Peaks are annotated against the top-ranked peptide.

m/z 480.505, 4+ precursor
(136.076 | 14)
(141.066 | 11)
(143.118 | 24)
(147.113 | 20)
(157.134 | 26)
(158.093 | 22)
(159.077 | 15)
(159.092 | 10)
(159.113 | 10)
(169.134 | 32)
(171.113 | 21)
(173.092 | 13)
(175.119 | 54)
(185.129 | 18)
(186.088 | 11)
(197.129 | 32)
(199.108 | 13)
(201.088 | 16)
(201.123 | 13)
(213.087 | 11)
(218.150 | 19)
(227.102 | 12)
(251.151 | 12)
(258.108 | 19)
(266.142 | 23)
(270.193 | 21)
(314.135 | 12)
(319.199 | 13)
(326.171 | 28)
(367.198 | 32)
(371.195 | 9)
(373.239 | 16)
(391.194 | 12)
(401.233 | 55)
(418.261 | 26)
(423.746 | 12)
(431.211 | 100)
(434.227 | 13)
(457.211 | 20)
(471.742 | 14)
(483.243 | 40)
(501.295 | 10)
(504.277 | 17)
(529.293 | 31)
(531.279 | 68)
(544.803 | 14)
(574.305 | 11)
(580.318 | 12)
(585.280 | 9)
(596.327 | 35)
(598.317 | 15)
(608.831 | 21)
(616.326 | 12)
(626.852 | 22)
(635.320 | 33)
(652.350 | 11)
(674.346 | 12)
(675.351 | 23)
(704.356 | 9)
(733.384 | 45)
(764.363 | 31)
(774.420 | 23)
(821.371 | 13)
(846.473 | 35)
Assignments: {"b3": 401.233, "y1": 175.119, "y6": 733.384, "y4": 483.243, "y7": 846.473, "y5": 596.327, "y6(2+)": 367.198, "b4": 529.293, "y1-NH3": 158.093, "b2": 270.193, "y11(2+)": 608.831, "int. GAE": 258.108, "a3": 373.239, "b5-H2O": 598.317, "y9(2+)": 544.803, "b3(2+)": 201.123, "b5": 616.326, "y10(2+)": 580.318, "y12(2+)": 652.350, "a4": 501.295, "int. GAEI": 371.195}
Matches:
1) RLMQSSGAEIIHLGHNR, probability 99%
Modifications: none
Formula: C80H135N29O24S
Share of listed intensity explained: 37%
Backbone bonds with an ion: 12 of 16
Organism: Myxococcus xanthus
Order not fixed by the main ion series: R1-L2, E9-I10, G14-N16

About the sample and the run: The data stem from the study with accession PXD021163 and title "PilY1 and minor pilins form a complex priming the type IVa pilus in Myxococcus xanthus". The sample derives from Myxococcus xanthus DK 1622. Sample conditions: strain: DK1622 derivative. Cleaved with trypsin. Spectra from Q Exactive.